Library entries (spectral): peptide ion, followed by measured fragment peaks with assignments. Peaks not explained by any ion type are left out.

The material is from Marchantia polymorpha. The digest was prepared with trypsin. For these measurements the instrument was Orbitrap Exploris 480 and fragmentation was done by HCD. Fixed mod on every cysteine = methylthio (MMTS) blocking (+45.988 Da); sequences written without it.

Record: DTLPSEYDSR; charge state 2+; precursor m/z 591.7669
136.075 3 imm. Y
157.097 6 PS-CO internal
158.092 2 y_1-NH3
167.082 2 PS-H2O internal
175.119 5 y_1
183.149 2 LP-CO internal
185.092 6 PS internal
189.087 14 a_2
199.071 19 b_2-H2O
211.144 1 LP internal
217.081 21 b_2
245.124 1 y_2-NH3
262.150 40 y_2
296.123 3 PSE-H2O internal
312.155 11 b_3-H2O
314.134 4 PSE internal
360.151 1 y_3-NH3
377.176 2 y_3
427.187 25 y_7 2+
477.196 2 PSEY internal
540.240 10 y_4
651.271 1 y_5-H2O
669.282 12 y_5
738.307 2 y_6-H2O
756.314 35 y_6
835.356 6 y_7-H2O
836.344 5 y_7-NH3
853.367 100 y_7
966.451 6 y_8
Confidence: 99%